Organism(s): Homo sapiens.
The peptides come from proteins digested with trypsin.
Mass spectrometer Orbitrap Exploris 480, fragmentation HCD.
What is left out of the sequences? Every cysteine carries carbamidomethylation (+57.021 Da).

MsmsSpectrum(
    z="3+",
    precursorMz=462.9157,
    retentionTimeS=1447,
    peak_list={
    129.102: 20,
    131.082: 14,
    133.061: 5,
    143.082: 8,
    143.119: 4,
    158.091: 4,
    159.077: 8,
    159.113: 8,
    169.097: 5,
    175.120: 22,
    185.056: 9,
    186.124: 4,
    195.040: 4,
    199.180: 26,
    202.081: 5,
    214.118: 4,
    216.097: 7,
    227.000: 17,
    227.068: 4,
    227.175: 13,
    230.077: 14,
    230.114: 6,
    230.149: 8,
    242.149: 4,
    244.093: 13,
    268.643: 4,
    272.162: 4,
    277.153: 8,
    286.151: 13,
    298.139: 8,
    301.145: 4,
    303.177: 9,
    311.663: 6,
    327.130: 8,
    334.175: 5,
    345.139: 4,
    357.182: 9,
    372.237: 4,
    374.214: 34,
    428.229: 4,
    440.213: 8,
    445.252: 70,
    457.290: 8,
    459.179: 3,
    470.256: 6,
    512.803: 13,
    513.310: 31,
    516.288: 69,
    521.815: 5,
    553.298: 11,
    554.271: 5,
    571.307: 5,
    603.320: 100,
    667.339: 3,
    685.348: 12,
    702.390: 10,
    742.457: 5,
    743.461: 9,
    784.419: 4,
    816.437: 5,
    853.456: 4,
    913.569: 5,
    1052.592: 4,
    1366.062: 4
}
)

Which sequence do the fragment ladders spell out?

Precursor m/z 462.9157 at 3+ works out to 1385.725 Da neutral mass.

The y-ion series, read from the C-terminus, with a start of 19.018 (water plus a proton):
y1 175.120: +156.102 = R
y2 303.177: +128.057 = Q
y3 374.214: +71.037 = A
y4 445.252: +71.038 = A
y5 516.288: +71.036 = A
y6 603.320: +87.032 = S
y7 702.390: +99.070 = V
y8 816.437: +114.047 = N
Last y ion to whole peptide (MH+): 570.30 = a gap that this step does not resolve

Beginning at a proton (1.007), read the b ions from the N-terminus:
b2 227.175: +226.168 = perhaps L/I + L/I
b4 470.256: +243.081 = a gap that fits D + Q, or E + N, or G + W (order open)
b5 571.307: +101.051 = T
b6 685.348: +114.041 = N
b7 784.419: +99.071 = V

What the steps support is [226.168][243.081]TNVSAAAQR; they leave the rest open.

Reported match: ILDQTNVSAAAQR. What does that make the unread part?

226.168 = IL (calculated 226.168)
243.081 = DQ (calculated 243.086)
Total: 1385.726 Da calculated, 1385.725 Da from the precursor.

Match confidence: secure
Ion assignments: 131.082 -> int(SA-CO), 143.082 -> int(AA), 158.091 -> y1-NH3, 159.077 -> int(SA), 175.120 -> y1, 186.124 -> int(NV-CO), 199.180 -> a2, 214.118 -> int(NV), 216.097 -> int(TN), 227.175 -> b2, 230.114 -> int(QT), 244.093 -> int(DQ), 286.151 -> y2-NH3, 303.177 -> y2, 327.130 -> int(DQT-H2O), 345.139 -> int(DQT), 374.214 -> y3, 428.229 -> y4-NH3, 445.252 -> y4, 459.179 -> int(DQTN), 470.256 -> b4, 516.288 -> y5, 553.298 -> b5-H2O, 571.307 -> b5, 603.320 -> y6, 667.339 -> b6-H2O, 685.348 -> b6, 702.390 -> y7, 784.419 -> b7, 816.437 -> y8